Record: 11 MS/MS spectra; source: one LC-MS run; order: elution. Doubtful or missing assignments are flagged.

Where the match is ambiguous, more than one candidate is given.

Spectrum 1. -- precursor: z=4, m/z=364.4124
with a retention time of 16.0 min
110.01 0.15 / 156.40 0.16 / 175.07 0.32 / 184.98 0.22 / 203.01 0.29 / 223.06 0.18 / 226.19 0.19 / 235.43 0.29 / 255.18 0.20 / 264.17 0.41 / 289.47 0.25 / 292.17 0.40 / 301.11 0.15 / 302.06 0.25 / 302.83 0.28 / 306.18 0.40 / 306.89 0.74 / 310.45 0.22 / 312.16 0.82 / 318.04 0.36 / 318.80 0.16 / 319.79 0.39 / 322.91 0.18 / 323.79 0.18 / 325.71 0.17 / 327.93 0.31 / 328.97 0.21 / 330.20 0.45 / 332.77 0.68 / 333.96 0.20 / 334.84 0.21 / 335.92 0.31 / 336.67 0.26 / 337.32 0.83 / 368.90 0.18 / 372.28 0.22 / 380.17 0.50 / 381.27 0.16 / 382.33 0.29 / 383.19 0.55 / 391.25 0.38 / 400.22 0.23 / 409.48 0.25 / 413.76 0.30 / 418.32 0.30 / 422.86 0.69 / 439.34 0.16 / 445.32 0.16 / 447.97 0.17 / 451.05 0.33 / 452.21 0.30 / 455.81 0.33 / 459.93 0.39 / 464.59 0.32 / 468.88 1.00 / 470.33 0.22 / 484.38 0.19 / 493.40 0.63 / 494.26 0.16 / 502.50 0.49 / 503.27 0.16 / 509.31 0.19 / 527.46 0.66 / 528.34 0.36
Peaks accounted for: no ion series assigned
Best candidate: no confident match

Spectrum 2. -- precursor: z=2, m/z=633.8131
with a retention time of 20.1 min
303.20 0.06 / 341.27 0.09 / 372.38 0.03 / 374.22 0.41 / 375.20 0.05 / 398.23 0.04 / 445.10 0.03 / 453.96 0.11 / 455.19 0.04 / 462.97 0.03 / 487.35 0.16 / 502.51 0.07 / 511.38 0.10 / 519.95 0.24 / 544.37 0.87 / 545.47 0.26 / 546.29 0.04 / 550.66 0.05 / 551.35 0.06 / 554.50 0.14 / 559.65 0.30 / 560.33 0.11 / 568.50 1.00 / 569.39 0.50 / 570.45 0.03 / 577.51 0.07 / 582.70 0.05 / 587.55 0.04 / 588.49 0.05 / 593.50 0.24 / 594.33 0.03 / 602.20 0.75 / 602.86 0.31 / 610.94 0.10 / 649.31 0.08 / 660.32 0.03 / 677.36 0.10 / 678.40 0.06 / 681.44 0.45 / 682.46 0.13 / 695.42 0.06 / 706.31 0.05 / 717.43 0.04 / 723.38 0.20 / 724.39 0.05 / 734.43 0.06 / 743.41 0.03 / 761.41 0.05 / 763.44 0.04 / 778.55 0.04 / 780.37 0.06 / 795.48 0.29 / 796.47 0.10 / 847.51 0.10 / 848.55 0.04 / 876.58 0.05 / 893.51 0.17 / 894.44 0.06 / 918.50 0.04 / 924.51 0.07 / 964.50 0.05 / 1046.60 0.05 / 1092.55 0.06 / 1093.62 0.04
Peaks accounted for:
303.20 y2 +QR
374.22 y3 +A
487.35 y4 +I
544.37 y5 +G
681.44 y6 +H
341.27 y6^2+
795.48 y7 +N
398.23 y7^2+
924.51 y8 +E
519.95 y9^2+ +N
723.38 b6
780.37 b7 +G
893.51 b8 +I
964.50 b9 +A
1092.55 b10 +Q
778.55 y7-NH3
453.96 y8-H2O^2+
568.50 y10-H2O^2+
706.31 b6-NH3
763.44 b7-NH3
375.20 y3 M+1
545.47 y5 M+1
682.46 y6 M+1
724.39 b6 M+1
796.47 y7 M+1
894.44 b8 M+1
1093.62 b10 M+1
Best candidate: LS(fo)NENHGIAQR (prob. 0.85); or none of these (prob. 0.15)

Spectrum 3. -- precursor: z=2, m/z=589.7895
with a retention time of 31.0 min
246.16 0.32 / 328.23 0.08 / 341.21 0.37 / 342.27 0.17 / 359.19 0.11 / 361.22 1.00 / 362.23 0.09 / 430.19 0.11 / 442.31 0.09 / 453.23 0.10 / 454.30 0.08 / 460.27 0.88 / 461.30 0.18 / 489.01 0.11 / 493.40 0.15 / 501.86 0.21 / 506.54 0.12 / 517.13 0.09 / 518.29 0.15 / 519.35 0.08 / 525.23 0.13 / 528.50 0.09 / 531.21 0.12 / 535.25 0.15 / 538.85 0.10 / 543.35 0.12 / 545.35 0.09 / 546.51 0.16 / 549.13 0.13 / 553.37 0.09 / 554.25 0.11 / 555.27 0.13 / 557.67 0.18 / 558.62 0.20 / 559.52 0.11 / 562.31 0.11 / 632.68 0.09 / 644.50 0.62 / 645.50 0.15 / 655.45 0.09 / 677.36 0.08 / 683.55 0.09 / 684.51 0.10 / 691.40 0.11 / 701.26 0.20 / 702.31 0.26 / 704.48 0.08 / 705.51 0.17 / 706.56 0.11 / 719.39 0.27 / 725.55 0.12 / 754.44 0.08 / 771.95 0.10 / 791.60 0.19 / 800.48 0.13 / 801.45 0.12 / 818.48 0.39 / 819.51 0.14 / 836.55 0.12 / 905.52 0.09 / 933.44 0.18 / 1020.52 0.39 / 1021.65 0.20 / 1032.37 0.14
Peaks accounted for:
361.22 y3 +DVK
460.27 y4 +V
644.50 y6 +AI
791.60 y7 +M(ox)
905.52 y8 +N
1020.52 y9 +S(fo)
546.51 y10^2+ +A
535.25 b5
719.39 b7 +AI
818.48 b8 +V
933.44 b9 +D
442.31 y4-H2O
701.26 b7-H2O
702.31 b7-NH3
800.48 b8-H2O
246.16 a3 or y2
362.23 y3 M+1
461.30 y4 M+1
645.50 y6 M+1
819.51 b8 M+1
1021.65 y9 M+1
Best candidate: SAS(fo)NM(ox)AIVDVK (prob. 0.85); or none of these (prob. 0.15)

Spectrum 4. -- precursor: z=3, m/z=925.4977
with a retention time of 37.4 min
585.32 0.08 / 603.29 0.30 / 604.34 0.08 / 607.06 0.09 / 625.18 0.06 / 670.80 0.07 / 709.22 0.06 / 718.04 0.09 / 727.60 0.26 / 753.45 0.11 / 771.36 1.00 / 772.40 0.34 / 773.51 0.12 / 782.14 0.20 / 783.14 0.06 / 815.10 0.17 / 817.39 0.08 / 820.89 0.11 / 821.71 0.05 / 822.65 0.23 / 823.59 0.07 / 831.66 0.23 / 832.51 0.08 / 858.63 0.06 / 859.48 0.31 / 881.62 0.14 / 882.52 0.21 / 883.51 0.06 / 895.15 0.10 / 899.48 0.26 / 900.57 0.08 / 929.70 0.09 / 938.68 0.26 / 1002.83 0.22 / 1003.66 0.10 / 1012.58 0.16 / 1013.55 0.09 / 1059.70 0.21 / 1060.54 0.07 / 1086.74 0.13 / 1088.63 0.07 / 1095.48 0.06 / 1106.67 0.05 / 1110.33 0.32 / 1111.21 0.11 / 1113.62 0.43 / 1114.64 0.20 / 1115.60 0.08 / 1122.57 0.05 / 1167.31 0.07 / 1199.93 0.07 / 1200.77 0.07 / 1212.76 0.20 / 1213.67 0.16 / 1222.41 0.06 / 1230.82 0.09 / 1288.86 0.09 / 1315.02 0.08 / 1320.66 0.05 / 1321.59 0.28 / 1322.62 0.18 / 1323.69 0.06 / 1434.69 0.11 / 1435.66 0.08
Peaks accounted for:
771.36 y8
1110.33 y11 +PLQ(deam)
831.66 y16^2+
1113.62 b11
881.62 b17^2+
1002.83 b19^2+ +LQ(deam)
753.45 y8-H2O
1095.48 b11-H2O
1320.66 b13-H2O
772.40 y8 M+1
1111.21 y11 M+1
1114.64 b11 M+1
Best candidate: KTPAPQPQAPPPQPTQPLQ(deam)PKAQ(deam)AGAK (prob. 0.30); or KTPAPQPQAPPPQ(deam)PTQPLQPKAQ(deam)AGAK (prob. 0.25); or KTPAPQ(deam)PQAPPPQPTQPLQPKAQ(deam)AGAK (prob. 0.10); or KTPAPQPQ(deam)APPPQPTQPLQPKAQ(deam)AGAK (prob. 0.05); or none of these (prob. 0.30)
The peaks do not settle the modification site.

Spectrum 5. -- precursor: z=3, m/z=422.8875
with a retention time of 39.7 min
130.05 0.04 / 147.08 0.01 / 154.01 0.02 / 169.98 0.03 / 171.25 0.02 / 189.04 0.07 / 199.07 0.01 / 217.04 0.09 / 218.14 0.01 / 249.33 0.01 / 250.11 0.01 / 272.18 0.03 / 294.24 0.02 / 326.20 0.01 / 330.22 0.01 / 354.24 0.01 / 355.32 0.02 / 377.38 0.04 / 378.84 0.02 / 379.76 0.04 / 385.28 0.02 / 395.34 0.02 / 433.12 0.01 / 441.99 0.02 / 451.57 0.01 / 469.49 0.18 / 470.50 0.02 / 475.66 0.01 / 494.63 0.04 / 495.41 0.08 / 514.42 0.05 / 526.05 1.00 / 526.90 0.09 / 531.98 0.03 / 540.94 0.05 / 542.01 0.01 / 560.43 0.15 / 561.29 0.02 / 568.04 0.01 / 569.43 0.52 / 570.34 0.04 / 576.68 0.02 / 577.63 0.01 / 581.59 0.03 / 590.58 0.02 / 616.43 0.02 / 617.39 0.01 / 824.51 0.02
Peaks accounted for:
616.43 y5
377.38 y6^2+ +H
469.49 y8^2+ +LA
526.05 y9^2+ +I
590.58 y10^2+ +E
217.04 b2 +SE
514.42 b5 +ILA
560.43 b10^2+
581.59 y10-H2O^2+
189.04 a2
Best candidate: SEILAHWS(fo)PAK (prob. 0.75); or none of these (prob. 0.25)

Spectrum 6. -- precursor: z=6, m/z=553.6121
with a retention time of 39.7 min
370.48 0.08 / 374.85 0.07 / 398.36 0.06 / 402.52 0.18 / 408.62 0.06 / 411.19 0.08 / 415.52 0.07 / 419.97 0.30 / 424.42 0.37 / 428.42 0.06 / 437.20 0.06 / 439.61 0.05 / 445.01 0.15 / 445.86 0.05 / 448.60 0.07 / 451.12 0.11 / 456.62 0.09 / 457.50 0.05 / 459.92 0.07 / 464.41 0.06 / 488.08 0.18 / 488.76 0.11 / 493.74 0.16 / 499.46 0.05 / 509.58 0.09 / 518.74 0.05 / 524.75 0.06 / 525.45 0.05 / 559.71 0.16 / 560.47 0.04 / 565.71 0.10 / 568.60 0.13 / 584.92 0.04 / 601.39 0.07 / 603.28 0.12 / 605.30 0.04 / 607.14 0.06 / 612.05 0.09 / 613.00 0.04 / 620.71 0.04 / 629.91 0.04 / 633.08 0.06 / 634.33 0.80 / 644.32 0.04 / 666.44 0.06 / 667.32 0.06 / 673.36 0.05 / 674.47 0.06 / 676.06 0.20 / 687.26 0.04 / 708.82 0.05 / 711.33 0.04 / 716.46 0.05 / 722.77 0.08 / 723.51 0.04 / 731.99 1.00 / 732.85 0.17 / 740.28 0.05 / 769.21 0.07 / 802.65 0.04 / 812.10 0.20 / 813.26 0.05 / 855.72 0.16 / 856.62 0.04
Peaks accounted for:
488.08 y4
603.28 y5 +N(deam)
716.46 y6 +L
731.99 y13^2+
812.10 y14^2+ +C(cam)
855.72 y15^2+ +S
419.97 b7^2+
568.60 b10^2+ +PTV
612.05 b11^2+ +S
676.06 b12^2+ +Q
Best candidate: KGHVLFRPTVSQQQSC(cam)PTC(cam)STSLLN(deam)GHFK picked at isotope +1 (prob. 0.85); or none of these (prob. 0.15)

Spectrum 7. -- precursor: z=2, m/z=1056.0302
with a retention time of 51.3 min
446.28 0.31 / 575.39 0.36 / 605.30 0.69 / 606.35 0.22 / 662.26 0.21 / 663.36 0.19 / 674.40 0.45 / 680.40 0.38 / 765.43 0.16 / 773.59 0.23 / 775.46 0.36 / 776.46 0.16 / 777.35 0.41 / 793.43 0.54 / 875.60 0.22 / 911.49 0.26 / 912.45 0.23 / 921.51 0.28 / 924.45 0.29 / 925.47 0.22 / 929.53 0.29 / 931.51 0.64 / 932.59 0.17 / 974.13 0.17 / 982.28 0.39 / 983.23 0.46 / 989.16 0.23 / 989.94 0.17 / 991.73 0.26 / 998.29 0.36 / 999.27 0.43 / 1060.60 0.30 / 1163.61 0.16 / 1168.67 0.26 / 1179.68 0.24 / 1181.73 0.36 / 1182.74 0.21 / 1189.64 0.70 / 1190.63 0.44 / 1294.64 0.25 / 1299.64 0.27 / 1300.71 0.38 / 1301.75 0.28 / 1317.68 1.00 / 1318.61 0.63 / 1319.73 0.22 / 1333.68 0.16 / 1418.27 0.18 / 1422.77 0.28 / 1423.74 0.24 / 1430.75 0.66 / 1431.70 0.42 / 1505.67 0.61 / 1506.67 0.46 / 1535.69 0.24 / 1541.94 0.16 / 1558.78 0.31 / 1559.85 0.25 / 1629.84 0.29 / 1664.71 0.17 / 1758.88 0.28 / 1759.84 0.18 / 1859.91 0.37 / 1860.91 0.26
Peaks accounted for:
446.28 y4
575.39 y5 +E
674.40 y6 +V
773.59 y7 +V
931.51 y9 +GT
1060.60 y10 +E
1189.64 y11 +E
1317.68 y12 +Q
1430.75 y13 +I
1558.78 y14 +Q
1629.84 y15 +A
1758.88 y16 +E
1859.91 y17 +T
999.27 y18^2+ +H
680.40 b6
793.43 b7 +I
921.51 b8 +Q
1179.68 b10 +EE
1535.69 b14
1664.71 b15 +E
1299.64 y12-H2O
662.26 b6-H2O
775.46 b7-H2O
765.43 a7
932.59 y9 M+1
1190.63 y11 M+1
1318.61 y12 M+1
1431.70 y13 M+1
1559.85 y14 M+1
1759.84 y16 M+1
Best candidate: LHTEAQIQEEGTVVELTGR picked at isotope +1 (prob. 0.90)

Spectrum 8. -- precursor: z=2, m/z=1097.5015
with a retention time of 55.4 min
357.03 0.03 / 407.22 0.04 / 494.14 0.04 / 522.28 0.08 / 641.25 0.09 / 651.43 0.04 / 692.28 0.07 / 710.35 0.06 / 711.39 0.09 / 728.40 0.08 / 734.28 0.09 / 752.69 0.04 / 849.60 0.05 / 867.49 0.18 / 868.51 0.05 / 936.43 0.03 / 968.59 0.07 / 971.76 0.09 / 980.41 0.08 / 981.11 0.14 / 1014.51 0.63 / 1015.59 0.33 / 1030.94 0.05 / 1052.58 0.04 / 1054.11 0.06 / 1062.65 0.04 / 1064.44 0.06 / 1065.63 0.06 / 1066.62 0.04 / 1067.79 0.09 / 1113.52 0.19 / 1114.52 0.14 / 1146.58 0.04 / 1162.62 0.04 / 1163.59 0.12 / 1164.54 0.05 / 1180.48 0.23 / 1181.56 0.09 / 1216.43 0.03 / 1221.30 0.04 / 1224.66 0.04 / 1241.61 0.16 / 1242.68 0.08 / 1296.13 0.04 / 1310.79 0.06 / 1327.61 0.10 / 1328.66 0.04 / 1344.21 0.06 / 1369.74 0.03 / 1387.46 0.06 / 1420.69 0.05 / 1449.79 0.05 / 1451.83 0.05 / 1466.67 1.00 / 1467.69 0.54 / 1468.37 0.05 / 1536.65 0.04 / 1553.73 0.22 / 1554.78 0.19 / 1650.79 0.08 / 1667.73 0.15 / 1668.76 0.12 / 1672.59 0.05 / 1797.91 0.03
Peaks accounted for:
522.28 y4
651.43 y5 +E
867.49 y7 +S(fo)T
1014.51 y8 +F
1113.52 y9 +V
1241.61 y10 +Q
1369.74 y11 +Q
1466.67 y12 +P
1553.73 y13 +S
1667.73 y14 +N
980.41 y16^2+ +YE
641.25 b5
728.40 b6 +S
1180.48 b10
1327.61 b11 +F
1672.59 b14 +S(fo)TE
1224.66 y10-NH3
1449.79 y12-NH3
1536.65 y13-NH3
1650.79 y14-NH3
710.35 b6-H2O
711.39 b6-NH3
936.43 b8-NH3
1064.44 b9-NH3
1162.62 b10-H2O
1163.59 b10-NH3
734.28 y6-H2O or y12^2+
868.51 y7 M+1
1015.59 y8 M+1
1114.52 y9 M+1
1164.54 b10-NH3 M+1
1181.56 b10 M+1
1242.68 y10 M+1
1328.66 b11 M+1
1467.69 y12 M+1
1554.78 y13 M+1
1668.76 y14 M+1
Best candidate: AYYENSPQQVFS(fo)TEFEVK (prob. 0.80); or AYYENSPQQVFST(fo)EFEVK (prob. 0.10)
The peaks do not settle the modification site.

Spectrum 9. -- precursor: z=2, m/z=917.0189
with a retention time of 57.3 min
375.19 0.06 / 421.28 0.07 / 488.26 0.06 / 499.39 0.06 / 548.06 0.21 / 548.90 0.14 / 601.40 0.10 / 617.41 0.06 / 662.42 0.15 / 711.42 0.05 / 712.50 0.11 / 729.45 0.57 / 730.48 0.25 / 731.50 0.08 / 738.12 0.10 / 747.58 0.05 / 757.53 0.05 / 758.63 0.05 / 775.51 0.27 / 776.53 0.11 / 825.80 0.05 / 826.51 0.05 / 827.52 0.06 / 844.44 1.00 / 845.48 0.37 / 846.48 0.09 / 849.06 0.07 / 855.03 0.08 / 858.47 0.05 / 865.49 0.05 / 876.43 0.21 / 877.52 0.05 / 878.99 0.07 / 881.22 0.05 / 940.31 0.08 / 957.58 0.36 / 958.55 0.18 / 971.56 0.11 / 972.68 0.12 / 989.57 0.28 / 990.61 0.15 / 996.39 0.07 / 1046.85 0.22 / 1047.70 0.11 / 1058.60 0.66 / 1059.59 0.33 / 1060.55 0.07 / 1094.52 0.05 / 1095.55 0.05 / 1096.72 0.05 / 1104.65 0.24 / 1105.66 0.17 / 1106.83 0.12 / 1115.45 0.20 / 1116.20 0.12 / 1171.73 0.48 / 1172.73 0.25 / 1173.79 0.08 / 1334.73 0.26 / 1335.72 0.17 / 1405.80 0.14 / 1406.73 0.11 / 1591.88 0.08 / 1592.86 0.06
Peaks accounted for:
375.19 y3 +AER
488.26 y4 +L
601.40 y5 +L
729.45 y6 +Q
844.44 y7 +N(deam)
957.58 y8 +I
1058.60 y9 +T
1171.73 y10 +L
1334.73 y11 +Y
1405.80 y12 +A
1591.88 y13 +W
499.39 b4
662.42 b5 +Y
775.51 b6 +L
876.43 b7 +T
989.57 b8 +I
1104.65 b9 +N(deam)
711.42 y6-H2O
712.50 y6-NH3
826.51 y7-H2O
827.52 y7-NH3
757.53 b6-H2O
858.47 b7-H2O
971.56 b8-H2O
747.58 a6
730.48 y6 M+1
776.53 b6 M+1
845.48 y7 M+1
877.52 b7 M+1
958.55 y8 M+1
990.61 b8 M+1
1059.59 y9 M+1
1105.66 b9 M+1
1172.73 y10 M+1
1335.72 y11 M+1
1406.73 y12 M+1
1592.86 y13 M+1
Best candidate: KLWAYLTIN(deam)QLLAER (prob. 0.98)

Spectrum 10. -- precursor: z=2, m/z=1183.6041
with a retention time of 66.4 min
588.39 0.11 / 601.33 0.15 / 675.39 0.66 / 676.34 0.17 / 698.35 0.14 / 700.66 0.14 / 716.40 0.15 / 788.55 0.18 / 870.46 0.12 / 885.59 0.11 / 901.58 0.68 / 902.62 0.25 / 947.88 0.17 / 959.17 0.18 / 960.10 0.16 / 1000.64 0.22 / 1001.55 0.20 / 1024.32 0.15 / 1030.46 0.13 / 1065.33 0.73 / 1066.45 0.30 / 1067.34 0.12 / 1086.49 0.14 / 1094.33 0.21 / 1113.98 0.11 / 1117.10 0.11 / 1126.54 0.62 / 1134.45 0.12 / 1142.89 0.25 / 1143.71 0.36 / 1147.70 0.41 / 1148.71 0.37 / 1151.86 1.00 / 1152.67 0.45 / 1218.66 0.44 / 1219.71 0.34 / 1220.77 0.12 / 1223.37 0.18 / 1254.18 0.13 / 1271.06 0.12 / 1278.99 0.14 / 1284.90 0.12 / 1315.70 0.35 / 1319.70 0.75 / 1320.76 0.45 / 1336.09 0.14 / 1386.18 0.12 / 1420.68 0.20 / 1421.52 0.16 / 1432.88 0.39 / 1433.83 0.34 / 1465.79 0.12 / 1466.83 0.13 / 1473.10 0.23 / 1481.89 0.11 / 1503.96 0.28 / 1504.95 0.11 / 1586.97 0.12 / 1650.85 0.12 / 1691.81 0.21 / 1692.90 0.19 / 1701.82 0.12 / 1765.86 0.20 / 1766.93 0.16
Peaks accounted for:
588.39 y5
675.39 y6 +S
788.55 y7 +I
901.58 y8 +L
1000.64 y9 +V
1147.70 y10 +F
1218.66 y11 +A
1319.70 y12 +T
1432.88 y13 +L
1503.96 y14 +A
1650.85 y15 +M(ox)
1765.86 y16 +D
947.88 y17^2+ +K
1126.54 y20^2+ +NN(deam)E
601.33 b5
716.40 b6 +D
1465.79 b13
1691.81 b15 +LI
698.35 b6-H2O
1030.46 b9-NH3
676.34 y6 M+1
902.62 y8 M+1
1148.71 y10 M+1
1219.71 y11 M+1
1320.76 y12 M+1
1433.83 y13 M+1
1466.83 b13 M+1
1504.95 y14 M+1
1692.90 b15 M+1
1766.93 y16 M+1
Best candidate: NNN(deam)EKDM(ox)ALTAFVLISLQEAK (prob. 0.45); or NN(deam)NEKDM(ox)ALTAFVLISLQEAK (prob. 0.40); or N(deam)NNEKDM(ox)ALTAFVLISLQEAK (prob. 0.15)
The peaks do not settle the modification site.

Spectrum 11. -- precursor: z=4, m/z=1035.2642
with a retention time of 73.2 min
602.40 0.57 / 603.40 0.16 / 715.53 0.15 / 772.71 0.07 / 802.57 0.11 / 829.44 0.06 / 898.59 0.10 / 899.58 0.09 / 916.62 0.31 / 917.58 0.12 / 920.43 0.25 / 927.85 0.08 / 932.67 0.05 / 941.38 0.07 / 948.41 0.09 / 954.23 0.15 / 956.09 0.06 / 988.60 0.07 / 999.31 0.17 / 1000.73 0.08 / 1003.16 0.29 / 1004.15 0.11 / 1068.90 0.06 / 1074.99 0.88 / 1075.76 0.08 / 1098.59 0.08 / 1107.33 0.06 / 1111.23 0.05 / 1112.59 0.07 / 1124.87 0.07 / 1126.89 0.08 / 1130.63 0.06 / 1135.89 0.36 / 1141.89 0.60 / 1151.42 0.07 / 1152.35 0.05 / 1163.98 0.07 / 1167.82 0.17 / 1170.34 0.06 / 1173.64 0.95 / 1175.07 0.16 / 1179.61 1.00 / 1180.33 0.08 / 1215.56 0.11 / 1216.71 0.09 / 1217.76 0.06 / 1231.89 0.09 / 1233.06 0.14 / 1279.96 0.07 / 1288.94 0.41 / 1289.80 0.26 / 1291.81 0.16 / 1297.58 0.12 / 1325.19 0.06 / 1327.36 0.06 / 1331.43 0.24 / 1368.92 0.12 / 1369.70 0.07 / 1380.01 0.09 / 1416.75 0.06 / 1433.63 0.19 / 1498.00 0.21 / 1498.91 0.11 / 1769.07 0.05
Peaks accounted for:
602.40 y6
715.53 y7 +L
802.57 y8 +S
916.62 y9 +N
1180.33 y21^2+
1175.07 b21^2+
1288.94 b23^2+ +DI
1368.92 b24^2+ +C(cam)
1433.63 b25^2+ +E
1498.00 b26^2+ +E
1141.89 b30^3+
1331.43 b36^3+
898.59 y9-H2O
1130.63 b10-H2O
1074.99 b19^2+ or b28^3+
1179.61 b31^3+ or y32^3+
1297.58 b35^3+ or y35-H2O^3+
603.40 y6 M+1
917.58 y9 M+1
Best candidate: N(deam)NNEKDM(ox)ALTAFVLISLQEAKDIC(cam)EEQVNSLPGSITK picked at isotope +1 (prob. 0.25); or NN(deam)NEKDM(ox)ALTAFVLISLQEAKDIC(cam)EEQVNSLPGSITK picked at isotope +1 (prob. 0.20); or N(deam)N(deam)NEKDM(ox)ALTAFVLISLQEAKDIC(cam)EEQVNSLPGSITK (prob. 0.10); or N(deam)NN(deam)EKDM(ox)ALTAFVLISLQEAKDIC(cam)EEQVNSLPGSITK (prob. 0.10); or none of these (prob. 0.35)

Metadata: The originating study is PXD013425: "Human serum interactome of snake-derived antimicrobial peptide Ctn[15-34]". The sample is from Homo sapiens. The peptides come from proteins digested with trypsin. MS2 spectra: CID, acquired on LTQ Orbitrap Velos. Fragment m/z values are accurate only to about 0.5.